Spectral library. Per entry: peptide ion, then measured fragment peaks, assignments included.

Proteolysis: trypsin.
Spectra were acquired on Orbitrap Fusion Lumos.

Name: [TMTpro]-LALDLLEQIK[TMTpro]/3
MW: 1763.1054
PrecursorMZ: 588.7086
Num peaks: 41
196.144 1
197.128 3
214.154 1
215.138 2 int. LE-CO
226.812 3
226.829 3
229.117 2 int. LD
232.176 2
240.097 6 int. EQ-H2O
243.133 5 int. LE
258.107 3 int. EQ
300.154 2 int. ALD
301.713 1
305.213 5 whole tag
308.159 1
337.728 5
359.226 3
388.286 3
390.302 3 a1
415.766 4
418.297 11 b1
450.317 2
451.318 73 y1
461.301 1
489.334 17 b2
564.402 30 y2
602.417 10 b3
674.448 2 y3-H2O
675.433 8 y3-NH3
692.460 11 y3
716.442 2
717.443 100 b4
786.463 3
802.533 4 a5
803.496 2 y4-H2O
804.485 2
821.502 7 y4
829.522 1
830.527 56 b5
943.610 8 b6
1072.654 5 b7
Chance of being right: 99%